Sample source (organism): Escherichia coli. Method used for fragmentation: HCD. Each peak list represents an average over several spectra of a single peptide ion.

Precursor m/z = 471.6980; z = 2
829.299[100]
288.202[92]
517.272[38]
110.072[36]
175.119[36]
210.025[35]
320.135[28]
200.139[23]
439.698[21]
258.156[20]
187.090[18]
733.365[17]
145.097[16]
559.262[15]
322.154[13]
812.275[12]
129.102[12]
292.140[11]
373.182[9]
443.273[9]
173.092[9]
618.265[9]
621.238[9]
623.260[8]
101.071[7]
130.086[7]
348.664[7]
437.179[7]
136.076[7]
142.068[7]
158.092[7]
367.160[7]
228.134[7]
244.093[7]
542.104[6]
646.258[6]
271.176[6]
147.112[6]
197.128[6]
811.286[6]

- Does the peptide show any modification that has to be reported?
  Yes; cyclisation to pyroglutamate on Q1, deamidation on N5 and oxidation on M6.

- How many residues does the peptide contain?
  It contains 7 residues.

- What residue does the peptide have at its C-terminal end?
  Arginine, R.

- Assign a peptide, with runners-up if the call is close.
  Q[Gln->pyro-Glu]AHWN[Deamidated]M[Oxidation]R (secure, 99%)

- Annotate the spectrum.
  - y1 +R, 175.119
- y2 +M[Oxidation], 322.154
- y3 +N[Deamidated], 437.179
- y4 +W, 623.260
- b3 +Q[Gln->pyro-Glu]AH, 320.135
- b5 +WN[Deamidated], 621.238
- y1-NH3, 158.092
- y2-CH4SO, 258.156
- y3-CH4SO, 373.182
- y4-CH4SO, 559.262
- a3, 292.140
- p-CH4SO++, 439.698
- imm H, 110.072

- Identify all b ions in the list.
  b3 and b5.